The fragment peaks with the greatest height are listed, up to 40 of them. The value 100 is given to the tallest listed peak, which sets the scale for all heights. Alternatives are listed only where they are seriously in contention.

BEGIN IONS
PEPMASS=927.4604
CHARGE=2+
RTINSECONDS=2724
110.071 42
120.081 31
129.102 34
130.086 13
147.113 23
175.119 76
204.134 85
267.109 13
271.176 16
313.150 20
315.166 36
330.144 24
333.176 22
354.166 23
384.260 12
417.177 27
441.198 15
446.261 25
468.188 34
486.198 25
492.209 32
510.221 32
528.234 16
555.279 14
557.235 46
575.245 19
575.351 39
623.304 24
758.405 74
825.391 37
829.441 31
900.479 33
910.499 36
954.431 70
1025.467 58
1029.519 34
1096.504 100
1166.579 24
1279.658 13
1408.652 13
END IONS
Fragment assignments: 110.071 [H immonium] | 120.081 [F immonium] | 129.102 [y1-H2O] | 130.086 [y1-NH3] | 147.113 [y1] | 204.134 [y2] | 267.109 [int HE] | 313.150 [int PSQ] | 315.166 [y3-H2O] | 330.144 [b3] | 333.176 [y3] | 417.177 [b4] | 446.261 [y4] | 486.198 [b5-H2O] | 555.279 [int PSQLE] | 557.235 [b6-H2O] | 575.245 [b6] | 758.405 [y7] | 825.391 [b8] | 829.441 [y8] | 900.479 [y9] | 954.431 [b9] | 1025.467 [b10] | 1029.519 [y10] | 1096.504 [b11] | 1166.579 [y11] | 1279.658 [y12] | 1408.652 [b14]
Possible identities:
* [-17.0265]-QAFSSALHEAAPSQLEGK, 99%
Modifications: cyclisation to pyroglutamate on the N-terminus; Formula: C81H124N22O28; Share of listed intensity explained: 73%; Cleavages seen: 12 of 17; Protein: Uncharacterized protein C1orf198 (C1orf198, Q9H425); Taxon: Homo sapiens; Neutral mass: 1852.906 Da; Stretches of unproven order: Q1-F3, S5-A6, P12-Q14

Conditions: Sample: Homo sapiens. Experimental condition: clinical group: histologically normal; time: adult; material: lung; extract: basic reversed-phase peptide fractionation; method: basic reversed-phase fractionation, LTQ Orbitrap Velos; fraction: 06. The fragmentation method was HCD.